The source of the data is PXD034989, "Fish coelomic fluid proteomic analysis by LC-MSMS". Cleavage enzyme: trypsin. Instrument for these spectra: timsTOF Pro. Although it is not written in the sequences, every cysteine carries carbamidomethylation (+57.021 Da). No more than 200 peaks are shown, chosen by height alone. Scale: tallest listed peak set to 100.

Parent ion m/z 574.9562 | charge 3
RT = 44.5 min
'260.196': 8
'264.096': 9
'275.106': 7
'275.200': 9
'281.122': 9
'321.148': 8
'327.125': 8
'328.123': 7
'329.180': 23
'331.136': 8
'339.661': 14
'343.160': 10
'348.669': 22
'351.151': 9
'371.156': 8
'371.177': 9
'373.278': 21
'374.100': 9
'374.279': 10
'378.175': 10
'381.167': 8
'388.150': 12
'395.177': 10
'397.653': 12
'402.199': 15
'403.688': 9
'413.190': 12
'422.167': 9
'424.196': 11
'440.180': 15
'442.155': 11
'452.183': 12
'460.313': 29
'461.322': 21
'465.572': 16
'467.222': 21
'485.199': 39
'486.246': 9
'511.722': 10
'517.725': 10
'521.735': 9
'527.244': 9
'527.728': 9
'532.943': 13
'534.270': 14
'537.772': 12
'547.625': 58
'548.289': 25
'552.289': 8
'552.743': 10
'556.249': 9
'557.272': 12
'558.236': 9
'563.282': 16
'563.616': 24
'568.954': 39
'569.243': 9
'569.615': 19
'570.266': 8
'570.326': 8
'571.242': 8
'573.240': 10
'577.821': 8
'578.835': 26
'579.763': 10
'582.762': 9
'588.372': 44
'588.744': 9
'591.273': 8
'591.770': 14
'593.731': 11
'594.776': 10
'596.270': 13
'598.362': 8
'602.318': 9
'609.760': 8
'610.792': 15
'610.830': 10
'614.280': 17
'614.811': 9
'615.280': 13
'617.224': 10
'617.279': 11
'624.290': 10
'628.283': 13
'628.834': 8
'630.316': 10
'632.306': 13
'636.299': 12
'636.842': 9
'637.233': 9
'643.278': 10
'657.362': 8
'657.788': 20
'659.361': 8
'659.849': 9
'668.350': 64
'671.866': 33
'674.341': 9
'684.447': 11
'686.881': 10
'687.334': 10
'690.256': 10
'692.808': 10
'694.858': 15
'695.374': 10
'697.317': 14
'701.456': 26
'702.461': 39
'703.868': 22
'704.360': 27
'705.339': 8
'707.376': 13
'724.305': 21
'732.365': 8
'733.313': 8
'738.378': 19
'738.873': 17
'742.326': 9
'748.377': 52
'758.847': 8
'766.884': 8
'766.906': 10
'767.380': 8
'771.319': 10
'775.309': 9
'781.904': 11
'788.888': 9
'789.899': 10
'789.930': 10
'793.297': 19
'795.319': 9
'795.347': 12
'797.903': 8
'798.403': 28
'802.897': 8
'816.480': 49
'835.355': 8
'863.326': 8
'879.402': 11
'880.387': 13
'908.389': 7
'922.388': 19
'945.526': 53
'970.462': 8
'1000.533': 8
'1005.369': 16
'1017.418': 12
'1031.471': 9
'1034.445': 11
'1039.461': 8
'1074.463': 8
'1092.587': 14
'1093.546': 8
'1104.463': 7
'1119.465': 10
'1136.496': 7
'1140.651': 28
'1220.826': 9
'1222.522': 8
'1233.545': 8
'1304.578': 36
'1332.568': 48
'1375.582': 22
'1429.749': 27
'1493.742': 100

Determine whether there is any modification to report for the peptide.
Yes, namely oxidation on M7.

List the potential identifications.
{"QTSADKM(ox)EDLQSLLK": "99%"}

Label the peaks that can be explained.
1493.74 is y(13), 668.35 is y(11)++, 945.53 is y(8), 816.48 is y(7), 1332.57 is b(12)-H2O, 588.37 is y(5), 568.95 is precursor-H2O+++, 485.20 is b(5)-H2O, 671.87 is y(12)-CH4SO++, 460.31 is y(4), 1429.75 is y(13)-CH4SO, 578.84 is y(10)-CH4SO++, 701.46 is y(6), 329.18 is internal LQS, 703.87 is y(12)++, 373.28 is y(3), 738.38 is y(13)-H2O++, 614.28 is b(6)-NH3, 738.87 is y(13)-H2O++ iso1, 1005.37 is b(9)-NH3, 694.86 is y(12)-H2O++, 402.20 is internal SADK, 615.28 is b(6)-NH3 iso1, 537.77 is y(9)-H2O++, 374.28 is y(3) iso1, 610.83 is y(10)++, 602.32 is y(10)-NH3++, 788.89 is b(14)++, 381.17 is b(7)-NH3++, 371.16 is b(4)-NH3, 260.20 is y(2), 797.90 is y(14)++

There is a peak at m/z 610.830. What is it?
m/z 610.830 is assigned as y(10)++, that is, the last 10 residues (KMEDLQSLLK), charge 2+.

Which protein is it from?
Leucine-rich repeat-containing protein DDB_G0290503 isoform X1 (LOC106569441, A0ABM3CUI0, Salmo salar), residues 991 to 1005; the same sequence is also encoded elsewhere (other genes: 3).

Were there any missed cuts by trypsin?
missed=1; after K6.

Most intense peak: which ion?
The signal at m/z 1493.742 corresponds to y(13), namely the last 13 residues (SADKMEDLQSLLK), charge 1+.